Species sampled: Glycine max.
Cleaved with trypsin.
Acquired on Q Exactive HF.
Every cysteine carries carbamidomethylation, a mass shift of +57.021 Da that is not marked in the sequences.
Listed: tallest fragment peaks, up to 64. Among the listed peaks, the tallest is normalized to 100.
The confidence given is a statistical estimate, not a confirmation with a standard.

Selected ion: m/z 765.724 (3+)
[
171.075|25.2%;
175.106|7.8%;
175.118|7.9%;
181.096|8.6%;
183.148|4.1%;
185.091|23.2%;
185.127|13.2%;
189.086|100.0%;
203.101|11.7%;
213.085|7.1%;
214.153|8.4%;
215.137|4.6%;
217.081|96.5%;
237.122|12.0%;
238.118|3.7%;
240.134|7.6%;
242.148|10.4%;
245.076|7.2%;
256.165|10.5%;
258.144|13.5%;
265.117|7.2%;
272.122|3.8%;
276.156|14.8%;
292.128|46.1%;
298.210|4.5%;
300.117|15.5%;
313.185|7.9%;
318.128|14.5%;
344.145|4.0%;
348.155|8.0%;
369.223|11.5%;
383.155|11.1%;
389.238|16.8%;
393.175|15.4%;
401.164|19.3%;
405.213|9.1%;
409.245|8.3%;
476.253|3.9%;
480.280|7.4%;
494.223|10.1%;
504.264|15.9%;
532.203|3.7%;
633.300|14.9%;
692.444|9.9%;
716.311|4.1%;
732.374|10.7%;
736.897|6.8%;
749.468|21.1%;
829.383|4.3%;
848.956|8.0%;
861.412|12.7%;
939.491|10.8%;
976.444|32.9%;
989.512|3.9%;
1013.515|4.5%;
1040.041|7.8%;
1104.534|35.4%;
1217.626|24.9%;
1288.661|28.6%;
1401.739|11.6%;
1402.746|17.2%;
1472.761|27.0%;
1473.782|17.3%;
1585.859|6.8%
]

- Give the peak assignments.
  a2 189.086, b2 217.081, YQ internal 292.128, y9 1104.534, y8 976.444, y11 1288.661, y13 1472.761, y10 1217.626, TT-H2O internal 185.091, b4-H2O 401.164, y12 isotope 1402.746, y3 389.238, y4 504.264, b3-H2O 300.117, TYQ internal 393.175, y5 633.300, y2 276.156, b3 318.128, y2-H2O 258.144, IA internal 185.127, y7 861.412, TY-CO internal 237.122, TT internal 203.101, y12 1401.739, y6 732.374, ALA internal 256.165, QI internal 242.148, TTYQ internal 494.223, YQI internal 405.213, QI-CO internal 214.153, y15-NH3 2+ 848.956, QIA internal 313.185, y18 2+ 1040.041, TT-CO internal 175.106, DE internal 245.076, TY internal 265.117, y14 1585.859, y13 2+ 736.897, IAL internal 298.210, DEV internal 344.145, y17 2+ 989.512

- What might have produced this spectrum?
  1. SETTYQIALAIKDEVEDLEK, near certain

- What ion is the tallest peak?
  m/z 189.086: a2, the first 2 residues (SE), charge 1+, minus CO.

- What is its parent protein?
  5-methyltetrahydropteroyltriglutamate--homocysteine S-methyltransferase (LOC100811317, K7KNT9), residues 577 to 596; it is shared, with other genes numbering 3.